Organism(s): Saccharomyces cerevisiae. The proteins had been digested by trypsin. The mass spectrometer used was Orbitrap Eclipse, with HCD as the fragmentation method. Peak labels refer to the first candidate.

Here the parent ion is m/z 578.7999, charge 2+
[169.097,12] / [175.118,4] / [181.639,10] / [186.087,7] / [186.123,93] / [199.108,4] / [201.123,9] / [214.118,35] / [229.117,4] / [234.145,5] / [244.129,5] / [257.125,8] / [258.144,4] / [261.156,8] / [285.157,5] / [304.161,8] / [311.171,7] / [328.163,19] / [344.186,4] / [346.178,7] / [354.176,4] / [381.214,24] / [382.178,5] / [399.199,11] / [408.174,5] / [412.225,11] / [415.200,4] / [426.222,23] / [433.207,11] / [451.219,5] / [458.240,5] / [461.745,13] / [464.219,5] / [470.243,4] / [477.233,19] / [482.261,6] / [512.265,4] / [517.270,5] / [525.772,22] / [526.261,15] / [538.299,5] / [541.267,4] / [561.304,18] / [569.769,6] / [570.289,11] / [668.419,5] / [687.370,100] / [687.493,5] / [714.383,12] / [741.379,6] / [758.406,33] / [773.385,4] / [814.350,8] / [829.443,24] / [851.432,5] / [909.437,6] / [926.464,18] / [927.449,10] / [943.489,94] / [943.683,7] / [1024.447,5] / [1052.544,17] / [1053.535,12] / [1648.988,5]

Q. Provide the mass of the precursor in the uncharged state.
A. Take the m/z, subtract 1.00728, multiply what remains by 2, and you get 1155.585 Da.

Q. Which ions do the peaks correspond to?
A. 261.16 [y2 +NK] | 477.23 [y4 +SE] | 687.37 [y6 +PI] | 344.19 [y6^2] | 758.41 [y7 +A] | 829.44 [y8 +A] | 943.49 [y9 +N] | 214.12 [b2 +NV] | 328.16 [b3 +N] | 399.20 [b4 +A] | 470.24 [b5 +A] | 244.13 [y2-NH3] | 741.38 [y7-NH3] | 926.46 [y9-NH3] | 382.18 [b4-NH3] | 186.12 [a2] | 570.29 [prec-NH3^2] | 169.10 [int(AP)] | 186.09 [int(NA)] | 201.12 [int(IS)] | 257.13 [int(NAA)] | 285.16 [int(VNA)] | 354.18 [int(NAAP)] | 541.27 [int(PISEN)]

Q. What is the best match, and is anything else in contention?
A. NVNAAPISENK (near certain, 99%)

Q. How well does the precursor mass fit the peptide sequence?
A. Calc. m/z 578.8015, error -2.7 ppm.

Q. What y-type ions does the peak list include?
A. y2, y4, y6, y7, y8 and y9.